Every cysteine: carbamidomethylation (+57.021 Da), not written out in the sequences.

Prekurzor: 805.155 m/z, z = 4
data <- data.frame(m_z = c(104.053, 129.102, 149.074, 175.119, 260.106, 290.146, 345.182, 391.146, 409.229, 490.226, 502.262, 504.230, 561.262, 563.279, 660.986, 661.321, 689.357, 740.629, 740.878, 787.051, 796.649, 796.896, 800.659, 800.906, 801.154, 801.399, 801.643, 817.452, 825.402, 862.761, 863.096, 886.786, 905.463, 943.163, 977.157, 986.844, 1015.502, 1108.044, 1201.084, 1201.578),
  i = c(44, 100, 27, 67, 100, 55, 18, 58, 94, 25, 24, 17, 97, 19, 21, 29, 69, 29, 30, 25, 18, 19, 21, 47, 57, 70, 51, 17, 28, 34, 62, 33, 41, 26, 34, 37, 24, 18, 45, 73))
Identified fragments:
104.05 → immonium M
175.12 → y1
260.11 → b2
290.15 → y2
345.18 → y6++
391.15 → b3
409.23 → y7++
490.23 → y4
502.26 → y9++
504.23 → b4
561.26 → y5
563.28 → y15+++
689.36 → y6
817.45 → y7
862.76 → y23+++
863.10 → y23+++ isotope
905.46 → y24+++
943.16 → y25+++
986.84 → y26+++
1108.04 → b19++
1201.08 → b21++
1201.58 → b21++ isotope
Peptide call: MQMLKLDKENALDRAEQAEADKKAAEDR
Confidence: 90%
Mods: none | Bonds covered: 12 of 27 | Taxon: Homo sapiens | Measured neutral mass: 3216.591 Da

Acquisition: The sample was sourced from Homo sapiens. Sample details: run type: fraction series; material: ureter tissue; clinical group: healthy; extract: whole tissue protein extract, OFFGel isoelectric focusing prefractionation, tryptic digest; method: Q Exactive, 120 min reversed-phase gradient, DDA; fraction: OFFGel fraction 2. Protein cleavage by trypsin. MS/MS fragmentation: HCD.